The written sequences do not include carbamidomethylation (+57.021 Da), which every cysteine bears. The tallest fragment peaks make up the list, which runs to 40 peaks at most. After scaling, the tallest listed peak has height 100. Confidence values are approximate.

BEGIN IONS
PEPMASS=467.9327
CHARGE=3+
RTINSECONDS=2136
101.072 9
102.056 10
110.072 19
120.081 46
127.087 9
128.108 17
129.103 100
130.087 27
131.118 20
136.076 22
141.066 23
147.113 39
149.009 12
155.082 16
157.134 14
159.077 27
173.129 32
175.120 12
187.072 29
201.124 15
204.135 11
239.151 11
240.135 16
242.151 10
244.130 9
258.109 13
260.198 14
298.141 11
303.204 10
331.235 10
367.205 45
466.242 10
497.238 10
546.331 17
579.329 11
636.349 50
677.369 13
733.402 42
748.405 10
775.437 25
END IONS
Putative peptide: IQQKEPEAFAIK (0.90)
Chemical formula: C64H104N16O19; Calculated mass: 1400.7664 Da; Error: +7.1 ppm; Intensity explained: 36%; Bond coverage: 5 of 11; Protein: Putative small heat shock protein (hsp, Q1PXW2); Protein positions: 136-147; Taxon: Kuenenia stuttgartiensis; Precursor neutral mass: 1400.776 Da; Order not fixed by the main ion series: I1-Q2, Q3-E5, P6-F9
Explained peaks: 101.072 [imm. Q], 102.056 [imm. E], 120.081 [imm. F], 129.103 [y1-H2O], 130.087 [y1-NH3], 147.113 [y1], 242.151 [b2], 260.198 [y2], 298.141 [internal PEA], 331.235 [y3], 775.437 [y7]

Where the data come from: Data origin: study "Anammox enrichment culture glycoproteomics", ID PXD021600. The study's record names Candidatus Kuenenia stuttgartensis and Candidatus Brocadia sapporoensis. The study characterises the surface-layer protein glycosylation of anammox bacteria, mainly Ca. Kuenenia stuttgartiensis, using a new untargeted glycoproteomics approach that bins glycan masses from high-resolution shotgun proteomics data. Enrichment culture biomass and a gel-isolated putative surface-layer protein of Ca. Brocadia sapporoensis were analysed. The sample: material: enrichment culture biomass. The digesting enzyme was trypsin. The instrument was Q Exactive, and the fragmentation method was HCD.